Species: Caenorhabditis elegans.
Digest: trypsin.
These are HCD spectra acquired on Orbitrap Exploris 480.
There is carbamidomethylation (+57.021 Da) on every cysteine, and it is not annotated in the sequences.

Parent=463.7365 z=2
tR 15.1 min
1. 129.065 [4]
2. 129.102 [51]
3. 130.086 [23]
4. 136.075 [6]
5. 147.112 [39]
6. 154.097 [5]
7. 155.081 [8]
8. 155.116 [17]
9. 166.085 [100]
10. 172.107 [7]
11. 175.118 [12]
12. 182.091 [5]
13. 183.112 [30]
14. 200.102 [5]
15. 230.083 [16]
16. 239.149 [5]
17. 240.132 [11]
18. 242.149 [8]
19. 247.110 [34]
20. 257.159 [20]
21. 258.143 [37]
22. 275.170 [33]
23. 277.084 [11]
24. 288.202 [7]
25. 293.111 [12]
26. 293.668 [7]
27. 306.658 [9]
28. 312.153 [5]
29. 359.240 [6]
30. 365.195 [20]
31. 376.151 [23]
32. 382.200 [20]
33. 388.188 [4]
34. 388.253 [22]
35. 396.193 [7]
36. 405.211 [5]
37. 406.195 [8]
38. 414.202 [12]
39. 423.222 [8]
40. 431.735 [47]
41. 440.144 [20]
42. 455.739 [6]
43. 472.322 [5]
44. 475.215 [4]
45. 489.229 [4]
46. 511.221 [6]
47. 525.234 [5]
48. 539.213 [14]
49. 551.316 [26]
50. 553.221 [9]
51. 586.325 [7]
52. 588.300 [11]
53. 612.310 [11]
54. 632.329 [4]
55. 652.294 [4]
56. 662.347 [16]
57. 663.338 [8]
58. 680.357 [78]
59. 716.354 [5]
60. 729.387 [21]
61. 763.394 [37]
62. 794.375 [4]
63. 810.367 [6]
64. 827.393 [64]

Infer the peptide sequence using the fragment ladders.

The precursor sits at m/z 463.7365 with charge 2+, so the neutral mass is 925.458 Da.

y ladder, read from the C-terminal end, beginning with water plus a proton (19.018):
y1 147.112: +128.094 = K
y2 275.170: +128.058 = Q
y3 388.253: +113.083 = L/I
y4 551.316: +163.063 = Y
y5 680.357: +129.041 = E
y6 827.393: +147.036 = M(+15.99)
Delta mass, final y ion to intact peptide (MH+): 99.07 = V

b series, N-terminal residue first, counted from a proton (1.007):
b2 247.110: +246.103 = perhaps M(+15.99) + V (order unknown)
b3 376.151: +129.041 = E
b4 539.213: +163.062 = Y
b5 652.294: +113.081 = L/I
Difference between MH+ less water and the last b ion: 256.16 = perhaps K + Q (order unknown)

Peptide match VM(ox)EYIQK; calc. mass 925.458 Da. These steps cannot tell L from I.

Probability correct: 0.99
Peaks accounted for:
y1-H2O 129.10
y1-NH3 130.09
Imm-Y 136.08
y1 147.11
b2-CH4SO 183.11
IQ internal 242.15
b2 247.11
y2-H2O 257.16
y2-NH3 258.14
y2 275.17
M(ox)E internal 277.08
EY internal 293.11
b3-CH4SO 312.15
b3 376.15
y6-CH4SO^2 382.20
y3 388.25
YIQ internal 405.21
EYI internal 406.20
y6^2 414.20
parent-CH4SO^2 431.74
M(ox)EY internal 440.14
b4-CH4SO 475.22
a4 511.22
b4 539.21
y4 551.32
b5-CH4SO 588.30
b5 652.29
y5-H2O 662.35
y5 680.36
b6-CH4SO 716.35
y6-CH4SO 763.39
y6-NH3 810.37
y6 827.39